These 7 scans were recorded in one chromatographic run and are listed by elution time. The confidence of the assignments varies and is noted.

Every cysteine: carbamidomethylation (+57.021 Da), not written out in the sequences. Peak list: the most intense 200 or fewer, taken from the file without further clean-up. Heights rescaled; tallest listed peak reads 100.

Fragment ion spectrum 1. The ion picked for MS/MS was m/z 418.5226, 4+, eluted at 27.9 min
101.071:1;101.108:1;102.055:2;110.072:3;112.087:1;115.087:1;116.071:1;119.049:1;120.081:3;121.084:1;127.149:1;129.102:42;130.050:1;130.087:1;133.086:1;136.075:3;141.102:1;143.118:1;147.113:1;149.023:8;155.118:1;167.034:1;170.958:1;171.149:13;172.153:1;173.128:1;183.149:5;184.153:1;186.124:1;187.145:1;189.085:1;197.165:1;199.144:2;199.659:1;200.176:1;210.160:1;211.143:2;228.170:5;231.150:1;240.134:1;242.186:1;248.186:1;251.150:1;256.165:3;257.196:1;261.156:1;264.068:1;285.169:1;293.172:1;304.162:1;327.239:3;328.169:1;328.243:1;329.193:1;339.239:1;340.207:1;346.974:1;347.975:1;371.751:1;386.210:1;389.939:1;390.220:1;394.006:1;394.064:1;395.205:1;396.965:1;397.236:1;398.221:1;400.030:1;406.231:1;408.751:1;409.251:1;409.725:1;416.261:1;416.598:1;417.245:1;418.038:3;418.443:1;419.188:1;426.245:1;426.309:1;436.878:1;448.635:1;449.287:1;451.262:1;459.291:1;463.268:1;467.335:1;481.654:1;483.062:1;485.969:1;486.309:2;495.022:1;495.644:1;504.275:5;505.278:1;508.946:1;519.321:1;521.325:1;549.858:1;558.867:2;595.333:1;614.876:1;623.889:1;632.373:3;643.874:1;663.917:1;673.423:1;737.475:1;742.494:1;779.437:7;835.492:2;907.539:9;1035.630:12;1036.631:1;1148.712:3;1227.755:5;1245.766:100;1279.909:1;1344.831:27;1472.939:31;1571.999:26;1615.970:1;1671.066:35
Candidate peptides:
1) VVKVPLKKFKSIRE (prob. 0.99)
Calculated mass: 1670.0607 Da; Taxon: Homo sapiens; Neutral mass: 1670.061 Da; Order taken from the database: S11-I12, R13-E14
Ions assigned:
- imm. K, 101.11
- imm. E, 102.06
- imm. R-NH3, 112.09
- imm. F, 120.08
- imm. F isotope, 121.08
- y1-H2O, 130.05
- b3-H2O(2+), 155.12
- a2, 171.15
- a2 isotope, 172.15
- PL-CO internal, 183.15
- PL-CO internal isotope, 184.15
- b2, 199.14
- VK-CO internal, 200.18
- PL internal, 211.14
- VK internal, 228.17
- LK internal, 242.19
- KK internal, 257.20
- y2, 304.16
- b3, 327.24
- b3 isotope, 328.24
- PLK internal, 339.24
- b10(3+), 389.94
- y6(2+), 390.22
- b4, 426.31
- PLKK internal, 467.34
- y4, 504.28
- y4 isotope, 505.28
- y10-NH3(2+), 614.88
- y5, 632.37
- y11-H2O(2+), 663.92
- PLKKFK internal, 742.49
- y6, 779.44
- y7, 907.54
- y8, 1035.63
- y8 isotope, 1036.63
- y9, 1148.71
- y10-H2O, 1227.76
- y10, 1245.77
- y11, 1344.83
- y12, 1472.94
- y13, 1572.00
- p, 1671.07

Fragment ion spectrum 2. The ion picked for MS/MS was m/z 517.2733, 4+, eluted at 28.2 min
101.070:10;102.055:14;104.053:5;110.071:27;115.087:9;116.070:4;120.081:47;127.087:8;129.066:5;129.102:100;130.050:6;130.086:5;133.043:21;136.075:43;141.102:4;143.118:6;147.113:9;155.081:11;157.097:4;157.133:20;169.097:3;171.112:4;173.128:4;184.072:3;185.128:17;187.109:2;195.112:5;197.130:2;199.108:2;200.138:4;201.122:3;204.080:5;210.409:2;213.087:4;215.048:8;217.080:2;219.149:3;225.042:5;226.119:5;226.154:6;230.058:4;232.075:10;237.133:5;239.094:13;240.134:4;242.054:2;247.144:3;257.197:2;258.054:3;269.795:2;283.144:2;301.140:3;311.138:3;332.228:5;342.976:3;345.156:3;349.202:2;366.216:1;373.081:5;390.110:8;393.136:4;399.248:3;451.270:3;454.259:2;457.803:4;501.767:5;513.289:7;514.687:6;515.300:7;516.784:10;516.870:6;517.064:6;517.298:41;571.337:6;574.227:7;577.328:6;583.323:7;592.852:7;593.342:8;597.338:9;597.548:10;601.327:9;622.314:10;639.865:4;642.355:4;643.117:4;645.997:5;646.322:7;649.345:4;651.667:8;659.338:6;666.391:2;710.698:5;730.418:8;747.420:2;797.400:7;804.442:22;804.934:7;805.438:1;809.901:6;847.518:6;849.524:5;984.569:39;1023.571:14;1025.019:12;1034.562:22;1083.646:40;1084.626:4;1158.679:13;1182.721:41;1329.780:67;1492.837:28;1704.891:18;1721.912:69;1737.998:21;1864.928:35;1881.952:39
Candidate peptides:
1) IACNDYFVVHMKQKGKK (prob. 0.99)
Calculated mass: 2065.0601 Da; Taxon: Homo sapiens; Neutral mass: 2065.064 Da; Order taken from the database: M11-K14, G15-K16
Ions assigned:
- imm. Q, 101.07
- imm. M, 104.05
- imm. H, 110.07
- imm. F, 120.08
- y1-H2O, 129.10
- y1-NH3, 130.09
- imm. C(cam), 133.04
- imm. Y, 136.08
- y1, 147.11
- a2, 157.13
- b2, 185.13
- AC-CO internal, 204.08
- FV-CO internal, 219.15
- AC internal, 232.08
- VH internal, 237.13
- FV internal, 247.14
- y2-H2O, 257.20
- YF-CO internal, 283.14
- YF internal, 311.14
- y3, 332.23
- b3, 345.16
- CND internal, 390.11
- b5, 574.23
- y16(3+), 651.67
- y13(2+), 804.44
- y7, 847.52
- y8, 984.57
- y9, 1083.65
- y10, 1182.72
- y11, 1329.78
- y12, 1492.84
- y14-NH3, 1704.89
- y14, 1721.91
- y15-NH3, 1864.93
- y15, 1881.95

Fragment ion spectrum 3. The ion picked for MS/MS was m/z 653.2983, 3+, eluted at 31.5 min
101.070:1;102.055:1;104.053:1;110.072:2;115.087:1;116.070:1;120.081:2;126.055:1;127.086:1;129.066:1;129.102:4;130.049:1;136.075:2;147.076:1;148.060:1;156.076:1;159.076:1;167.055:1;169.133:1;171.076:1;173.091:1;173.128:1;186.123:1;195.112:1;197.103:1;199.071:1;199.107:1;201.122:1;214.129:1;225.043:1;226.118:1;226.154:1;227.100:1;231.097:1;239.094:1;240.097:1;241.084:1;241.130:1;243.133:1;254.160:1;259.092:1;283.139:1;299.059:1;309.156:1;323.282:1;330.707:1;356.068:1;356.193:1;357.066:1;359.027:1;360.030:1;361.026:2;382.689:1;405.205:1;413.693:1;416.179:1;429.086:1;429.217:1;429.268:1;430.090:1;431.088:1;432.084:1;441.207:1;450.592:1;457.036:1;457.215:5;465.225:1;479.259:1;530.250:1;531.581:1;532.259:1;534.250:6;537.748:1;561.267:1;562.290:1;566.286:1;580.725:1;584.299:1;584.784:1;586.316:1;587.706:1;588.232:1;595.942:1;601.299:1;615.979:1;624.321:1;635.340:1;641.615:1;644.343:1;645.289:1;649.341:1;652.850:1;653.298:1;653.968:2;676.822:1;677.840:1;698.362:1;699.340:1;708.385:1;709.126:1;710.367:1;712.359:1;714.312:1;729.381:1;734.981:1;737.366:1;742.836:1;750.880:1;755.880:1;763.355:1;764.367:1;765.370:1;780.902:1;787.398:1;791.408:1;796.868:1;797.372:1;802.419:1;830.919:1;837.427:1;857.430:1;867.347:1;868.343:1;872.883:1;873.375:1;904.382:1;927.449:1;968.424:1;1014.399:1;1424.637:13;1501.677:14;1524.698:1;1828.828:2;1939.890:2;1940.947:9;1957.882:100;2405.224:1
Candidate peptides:
1) GRGGEPRAYFMSDTREE (prob. 0.60)
Neutral mass: 1956.873 Da
Ions assigned:
- imm. E, 102.06
- imm. M, 104.05
- imm. F, 120.08
- y1-H2O, 130.05
- imm. Y, 136.08
- y1, 148.06
- b4-NH3(2+), 156.08
- b2-NH3, 197.10
- b2, 214.13
- y2-H2O, 259.09
- b8-NH3(2+), 382.69
- y3-NH3, 416.18
- a5, 429.22
- b5, 457.22
- y4, 534.25
- p(3+), 653.30
- b7, 710.37
- y7, 867.35
- y7 isotope, 868.34
- y15(2+), 872.88
- b9-NH3, 927.45
- b13, 1424.64
- y12, 1501.68
- p, 1957.88

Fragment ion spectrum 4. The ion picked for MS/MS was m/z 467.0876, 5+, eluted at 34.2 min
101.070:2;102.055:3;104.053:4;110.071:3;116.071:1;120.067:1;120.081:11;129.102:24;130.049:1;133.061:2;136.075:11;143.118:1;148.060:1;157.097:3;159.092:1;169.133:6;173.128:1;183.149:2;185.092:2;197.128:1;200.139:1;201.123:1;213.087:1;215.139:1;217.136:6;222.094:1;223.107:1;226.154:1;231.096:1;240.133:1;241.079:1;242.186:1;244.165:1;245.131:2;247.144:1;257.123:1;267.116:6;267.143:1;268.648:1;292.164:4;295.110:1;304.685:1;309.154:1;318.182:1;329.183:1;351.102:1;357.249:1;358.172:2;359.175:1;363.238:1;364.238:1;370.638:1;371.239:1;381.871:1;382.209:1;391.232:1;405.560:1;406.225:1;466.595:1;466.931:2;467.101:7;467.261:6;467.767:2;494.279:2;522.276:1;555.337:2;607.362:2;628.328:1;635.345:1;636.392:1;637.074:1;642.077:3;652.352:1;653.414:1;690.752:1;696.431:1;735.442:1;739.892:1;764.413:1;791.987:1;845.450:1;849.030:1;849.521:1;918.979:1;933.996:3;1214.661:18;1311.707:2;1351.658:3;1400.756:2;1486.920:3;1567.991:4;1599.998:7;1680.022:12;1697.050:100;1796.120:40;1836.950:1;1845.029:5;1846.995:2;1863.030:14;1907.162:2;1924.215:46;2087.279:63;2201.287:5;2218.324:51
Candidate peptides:
1) IMYKVPLIRKKSLRRTLSE (prob. 0.90)
Calculated mass: 2330.3984 Da; Neutral mass: 2330.402 Da; Order taken from the database: I8-S18
Ions assigned:
- imm. E, 102.06
- imm. M, 104.05
- y1-H2O, 130.05
- imm. Y, 136.08
- y1, 148.06
- VP-CO internal, 169.13
- SL-CO internal, 173.13
- VP internal, 197.13
- SL internal, 201.12
- TL internal, 215.14
- a2, 217.14
- b2, 245.13
- MY-CO internal, 267.12
- b4(2+), 268.65
- YK internal, 292.16
- MY internal, 295.11
- b5(2+), 318.18
- RTL internal, 371.24
- YKV internal, 391.23
- MYKV internal, 522.28
- y16(3+), 642.08
- y17(3+), 696.43
- y12-NH3(2+), 735.44
- y13-NH3(2+), 791.99
- y14(2+), 849.03
- y12, 1486.92
- y13, 1600.00
- y14-NH3, 1680.02
- y14, 1697.05
- y15, 1796.12
- y16, 1924.22
- y17, 2087.28
- y18-NH3, 2201.29
- y18, 2218.32

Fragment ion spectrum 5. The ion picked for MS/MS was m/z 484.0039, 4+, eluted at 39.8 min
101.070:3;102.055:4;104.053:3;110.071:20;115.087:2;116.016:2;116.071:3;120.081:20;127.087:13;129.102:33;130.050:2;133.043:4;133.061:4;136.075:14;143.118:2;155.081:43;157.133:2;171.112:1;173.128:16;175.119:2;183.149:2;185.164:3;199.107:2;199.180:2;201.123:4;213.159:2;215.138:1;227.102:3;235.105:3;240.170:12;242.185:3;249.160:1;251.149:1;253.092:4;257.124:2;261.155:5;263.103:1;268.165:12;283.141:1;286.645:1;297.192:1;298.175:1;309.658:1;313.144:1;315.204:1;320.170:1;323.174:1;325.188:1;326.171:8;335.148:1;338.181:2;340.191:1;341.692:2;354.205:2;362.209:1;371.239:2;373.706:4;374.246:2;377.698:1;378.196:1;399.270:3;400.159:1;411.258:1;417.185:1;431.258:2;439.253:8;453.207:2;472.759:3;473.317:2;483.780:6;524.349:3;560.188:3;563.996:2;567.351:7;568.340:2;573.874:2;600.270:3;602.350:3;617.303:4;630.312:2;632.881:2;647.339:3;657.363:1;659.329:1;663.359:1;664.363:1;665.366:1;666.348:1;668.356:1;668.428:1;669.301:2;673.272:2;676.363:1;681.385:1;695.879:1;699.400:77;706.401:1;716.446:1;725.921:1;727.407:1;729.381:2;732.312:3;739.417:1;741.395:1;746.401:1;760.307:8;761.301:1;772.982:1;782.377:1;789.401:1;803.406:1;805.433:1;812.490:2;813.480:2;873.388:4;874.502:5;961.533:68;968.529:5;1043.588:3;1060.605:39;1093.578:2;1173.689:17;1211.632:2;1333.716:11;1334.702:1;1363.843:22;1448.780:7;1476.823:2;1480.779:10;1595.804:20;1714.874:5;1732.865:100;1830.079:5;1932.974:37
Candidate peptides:
1) SIHDFCLVSKVVGRCR (prob. 0.99)
Calculated mass: 1931.9822 Da; Taxon: Homo sapiens; Neutral mass: 1931.986 Da; Order taken from the database: S1-I2, V12-R14
Ions assigned:
- imm. H, 110.07
- imm. F, 120.08
- imm. C(cam), 133.04
- a2, 173.13
- y1, 175.12
- LV-CO internal, 185.16
- b2, 201.12
- LV internal, 213.16
- DF-CO internal, 235.11
- IH internal, 251.15
- HD internal, 253.09
- DF internal, 263.10
- VSK-H2O internal, 297.19
- VSK internal, 315.20
- b3-H2O, 320.17
- y2, 335.15
- b3, 338.18
- y9(3+), 354.21
- y6(2+), 373.71
- HDF internal, 400.16
- b4, 453.21
- y8-NH3(2+), 472.76
- HDFC internal, 560.19
- b5, 600.27
- y5-NH3, 630.31
- y5, 647.34
- y6-NH3, 729.38
- a6, 732.31
- y6, 746.40
- b6, 760.31
- y13-H2O(2+), 789.40
- b7, 873.39
- y7, 874.50
- y8, 961.53
- y9, 1060.61
- y10, 1173.69
- y11, 1333.72
- y12, 1480.78
- y13, 1595.80
- y14-H2O, 1714.87
- y14, 1732.87
- p, 1932.97

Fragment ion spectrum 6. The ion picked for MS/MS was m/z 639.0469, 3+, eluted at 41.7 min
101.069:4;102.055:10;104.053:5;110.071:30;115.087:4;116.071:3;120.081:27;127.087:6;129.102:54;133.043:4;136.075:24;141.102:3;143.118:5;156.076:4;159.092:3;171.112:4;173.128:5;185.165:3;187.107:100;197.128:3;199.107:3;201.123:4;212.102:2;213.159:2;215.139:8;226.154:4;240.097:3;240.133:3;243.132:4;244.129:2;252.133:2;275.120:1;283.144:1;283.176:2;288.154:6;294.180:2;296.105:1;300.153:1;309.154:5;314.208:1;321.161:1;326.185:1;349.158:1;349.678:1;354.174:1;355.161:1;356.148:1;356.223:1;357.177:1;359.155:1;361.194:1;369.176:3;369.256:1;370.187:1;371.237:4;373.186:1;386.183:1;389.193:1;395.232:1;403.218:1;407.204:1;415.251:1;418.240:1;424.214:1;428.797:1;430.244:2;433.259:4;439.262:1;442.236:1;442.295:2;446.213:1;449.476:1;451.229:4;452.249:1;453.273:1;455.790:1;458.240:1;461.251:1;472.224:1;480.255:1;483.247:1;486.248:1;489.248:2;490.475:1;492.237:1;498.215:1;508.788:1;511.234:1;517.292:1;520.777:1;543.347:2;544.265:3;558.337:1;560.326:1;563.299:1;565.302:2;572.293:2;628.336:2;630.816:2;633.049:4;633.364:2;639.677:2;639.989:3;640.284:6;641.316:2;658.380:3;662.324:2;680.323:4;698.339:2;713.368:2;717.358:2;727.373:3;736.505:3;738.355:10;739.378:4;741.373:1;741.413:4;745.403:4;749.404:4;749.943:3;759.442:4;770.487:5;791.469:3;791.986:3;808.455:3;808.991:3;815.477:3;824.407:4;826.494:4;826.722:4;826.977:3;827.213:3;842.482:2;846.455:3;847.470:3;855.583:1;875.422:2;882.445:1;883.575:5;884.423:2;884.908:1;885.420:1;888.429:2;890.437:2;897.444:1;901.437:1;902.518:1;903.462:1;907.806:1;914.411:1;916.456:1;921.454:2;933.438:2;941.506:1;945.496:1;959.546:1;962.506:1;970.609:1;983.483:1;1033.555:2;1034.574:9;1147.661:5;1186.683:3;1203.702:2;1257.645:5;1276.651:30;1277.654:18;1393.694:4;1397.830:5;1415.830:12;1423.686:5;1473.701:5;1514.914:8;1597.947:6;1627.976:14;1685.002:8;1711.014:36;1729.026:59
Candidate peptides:
1) FPGKKLVLSSEKTVLTPA (prob. 0.90)
Calculated mass: 1914.1190 Da; Taxon: Homo sapiens; Neutral mass: 1914.119 Da; Order taken from the database: F1-K4, L6-V7, S10-E11, K12-T13, V14-L15, P17-A18
Ions assigned:
- imm. E, 102.06
- imm. F, 120.08
- TP-CO internal, 171.11
- LS-CO internal, 173.13
- LV-CO internal, 185.17
- y2, 187.11
- LT-H2O internal, 197.13
- TP internal, 199.11
- LS internal, 201.12
- LV internal, 213.16
- LT internal, 215.14
- PGK internal, 283.18
- y3, 288.15
- TVL internal, 314.21
- y7-H2O(2+), 356.22
- b4, 430.24
- b8(2+), 442.30
- b5, 558.34
- p-H2O(3+), 633.05
- p-NH3(3+), 633.36
- b7, 770.49
- a8, 855.58
- b8, 883.58
- b9, 970.61
- b11, 1186.68
- b13, 1415.83
- b15, 1627.98
- b16-H2O, 1711.01
- b16, 1729.03

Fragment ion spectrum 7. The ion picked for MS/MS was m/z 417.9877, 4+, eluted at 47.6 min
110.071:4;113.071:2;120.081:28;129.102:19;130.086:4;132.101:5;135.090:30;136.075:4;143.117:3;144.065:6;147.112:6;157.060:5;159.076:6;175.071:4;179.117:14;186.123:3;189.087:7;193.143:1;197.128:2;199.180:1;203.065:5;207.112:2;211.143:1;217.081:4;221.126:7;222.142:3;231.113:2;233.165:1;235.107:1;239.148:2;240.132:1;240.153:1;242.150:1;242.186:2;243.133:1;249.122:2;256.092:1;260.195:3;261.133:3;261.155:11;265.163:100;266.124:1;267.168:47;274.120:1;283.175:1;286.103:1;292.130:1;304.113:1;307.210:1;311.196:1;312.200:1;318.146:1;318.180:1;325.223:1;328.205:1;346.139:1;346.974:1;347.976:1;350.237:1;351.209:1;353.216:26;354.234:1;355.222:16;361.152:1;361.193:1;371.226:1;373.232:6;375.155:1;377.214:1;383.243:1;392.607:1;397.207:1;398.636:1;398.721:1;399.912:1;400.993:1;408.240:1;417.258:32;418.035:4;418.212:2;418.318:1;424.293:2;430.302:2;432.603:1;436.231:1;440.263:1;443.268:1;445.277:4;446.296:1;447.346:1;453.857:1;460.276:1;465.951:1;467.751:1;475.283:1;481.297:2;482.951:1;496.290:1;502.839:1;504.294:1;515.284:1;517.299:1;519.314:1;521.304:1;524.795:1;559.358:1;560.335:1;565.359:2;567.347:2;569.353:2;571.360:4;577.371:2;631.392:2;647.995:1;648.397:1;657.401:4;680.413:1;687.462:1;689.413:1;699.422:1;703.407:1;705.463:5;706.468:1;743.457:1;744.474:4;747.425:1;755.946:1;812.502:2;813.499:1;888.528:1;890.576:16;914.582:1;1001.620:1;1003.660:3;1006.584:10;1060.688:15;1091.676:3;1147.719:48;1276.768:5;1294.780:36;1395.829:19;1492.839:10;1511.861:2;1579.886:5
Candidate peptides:
1) ASDTFSGIGKKFGLLK (prob. 0.99)
Calculated mass: 1667.9247 Da; Taxon: Homo sapiens; Neutral mass: 1667.922 Da; Order taken from the database: A1-S2, G9-K10, G13-L14
Ions assigned:
- imm. F, 120.08
- y1-H2O, 129.10
- y1-NH3, 130.09
- y1, 147.11
- b2, 159.08
- y2-H2O, 242.19
- b3-H2O, 256.09
- y2, 260.20
- FSG-H2O internal, 274.12
- SDT-H2O internal, 286.10
- FSG internal, 292.13
- SDT internal, 304.11
- FGL internal, 318.18
- y10(3+), 354.23
- b4, 375.16
- y11(3+), 383.24
- y4, 430.30
- y13(3+), 465.95
- y14(3+), 504.29
- y5-NH3, 560.34
- y11-H2O(2+), 565.36
- y5, 577.37
- y13-H2O(2+), 689.41
- y6, 705.46
- y6 isotope, 706.47
- y14-NH3(2+), 747.43
- y14(2+), 755.95
- y8, 890.58
- y9, 1003.66
- y10, 1060.69
- y11, 1147.72
- y12-H2O, 1276.77
- y12, 1294.78
- y13, 1395.83
- y14-H2O, 1492.84
- y15-H2O, 1579.89

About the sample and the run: Material from Homo sapiens was analysed. The sample: material: jejunum biopsy tissue; extract: peptides, guanidine HCl homogenate, acetonitrile precipitation, HLB solid phase extraction, reduced and alkylated. Prep note: protease digestion skipped. Instrument for these spectra: Q Exactive.